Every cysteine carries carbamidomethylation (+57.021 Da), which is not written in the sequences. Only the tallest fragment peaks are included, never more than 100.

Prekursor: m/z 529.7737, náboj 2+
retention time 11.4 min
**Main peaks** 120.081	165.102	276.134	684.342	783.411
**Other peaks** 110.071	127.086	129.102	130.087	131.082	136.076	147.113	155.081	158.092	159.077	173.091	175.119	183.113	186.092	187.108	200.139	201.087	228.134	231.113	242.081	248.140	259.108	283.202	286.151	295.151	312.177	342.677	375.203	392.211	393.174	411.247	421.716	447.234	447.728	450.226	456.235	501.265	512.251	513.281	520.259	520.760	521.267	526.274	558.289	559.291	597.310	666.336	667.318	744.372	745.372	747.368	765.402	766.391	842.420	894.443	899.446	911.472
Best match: FQVSADVHR (prob. 0.99)
Modified residues: none
Chemical formula: C46H71N15O14
Monoisotopic mass: 1057.5305 Da
Precursor error: +2.2 ppm
Explained intensity: 81%
Residues the ladder does not order: none
Peak assignments: 783.41 -> y7, 120.08 -> imm F, 684.34 -> y6, 276.13 -> b2, 175.12 -> y1, 259.11 -> b2-NH3, 411.25 -> y3, 447.73 -> y8-NH3^2, 597.31 -> y5, 894.44 -> y8-NH3, 447.23 -> y8-H2O^2, 526.27 -> y4, 375.20 -> b3, 312.18 -> y2, 766.39 -> y7-NH3, 248.14 -> a2, 110.07 -> imm H, 911.47 -> y8, 200.14 -> int. QV-CO, 667.32 -> y6-NH3, 342.68 -> y6^2, 765.40 -> y7-H2O, 392.21 -> y7^2, 295.15 -> y2-NH3, 228.13 -> int. QV, 187.11 -> int. VS, 456.24 -> y8^2, 158.09 -> y1-NH3, 131.08 -> int. SA-CO, 666.34 -> y6-H2O, 747.37 -> b7, 159.08 -> int. SA

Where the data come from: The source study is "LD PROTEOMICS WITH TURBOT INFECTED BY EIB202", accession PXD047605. The sample was prepared from Scophthalmus maximus. Sample details: material: liver lipid droplets; time: 48 hours post-injection; treatment: PBS injection (control). The protease here was trypsin. Instrument used: Q Exactive HF. Fragmentation used: HCD.